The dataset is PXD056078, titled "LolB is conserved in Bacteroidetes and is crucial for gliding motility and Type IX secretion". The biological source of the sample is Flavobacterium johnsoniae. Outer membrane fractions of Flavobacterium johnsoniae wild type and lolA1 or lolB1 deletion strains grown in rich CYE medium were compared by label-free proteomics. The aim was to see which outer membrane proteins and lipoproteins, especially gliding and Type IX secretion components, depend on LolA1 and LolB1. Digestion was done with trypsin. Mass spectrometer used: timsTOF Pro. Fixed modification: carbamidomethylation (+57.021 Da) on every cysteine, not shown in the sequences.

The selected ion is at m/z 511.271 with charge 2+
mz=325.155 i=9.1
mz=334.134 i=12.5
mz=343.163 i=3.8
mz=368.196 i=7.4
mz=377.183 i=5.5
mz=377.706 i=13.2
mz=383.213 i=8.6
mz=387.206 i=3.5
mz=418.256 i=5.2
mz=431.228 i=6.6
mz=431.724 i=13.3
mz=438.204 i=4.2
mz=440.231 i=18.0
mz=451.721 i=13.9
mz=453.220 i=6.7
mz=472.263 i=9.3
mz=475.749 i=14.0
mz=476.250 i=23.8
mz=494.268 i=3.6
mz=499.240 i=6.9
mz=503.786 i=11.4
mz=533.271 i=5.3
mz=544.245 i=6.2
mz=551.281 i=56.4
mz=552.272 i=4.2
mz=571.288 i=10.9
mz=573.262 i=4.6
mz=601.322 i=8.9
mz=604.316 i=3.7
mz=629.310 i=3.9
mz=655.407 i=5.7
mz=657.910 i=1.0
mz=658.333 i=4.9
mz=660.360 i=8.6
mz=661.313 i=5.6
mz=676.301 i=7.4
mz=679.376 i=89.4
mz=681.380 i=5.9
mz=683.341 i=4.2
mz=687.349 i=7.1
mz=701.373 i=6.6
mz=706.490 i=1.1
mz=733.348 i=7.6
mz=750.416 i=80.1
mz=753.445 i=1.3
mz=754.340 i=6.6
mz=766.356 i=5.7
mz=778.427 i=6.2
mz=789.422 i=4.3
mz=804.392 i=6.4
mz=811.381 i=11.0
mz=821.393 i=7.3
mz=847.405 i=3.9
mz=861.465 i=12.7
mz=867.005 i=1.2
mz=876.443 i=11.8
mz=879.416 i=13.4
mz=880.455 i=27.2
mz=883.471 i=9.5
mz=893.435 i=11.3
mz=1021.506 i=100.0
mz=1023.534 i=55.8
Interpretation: AAEAKGEFAK (99%)
Modifications: none | Chemical formula: C45H72N12O15 | Theoretical neutral mass: 1020.5240 Da | Explained intensity: 39% | Cleavages seen: 7 of 9 | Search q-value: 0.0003 | Residues whose order the peaks leave open: E7-F8, A9-K10
Peak annotations:
494.27  y4
551.28  y5
679.38  y6
750.42  y7
440.23  y8²⁺
475.75  y9²⁺
343.16  b4
804.39  b8
476.25  y4-H2O
533.27  y5-H2O
431.23  y8-H2O²⁺
431.72  y8-NH3²⁺
325.16  b4-H2O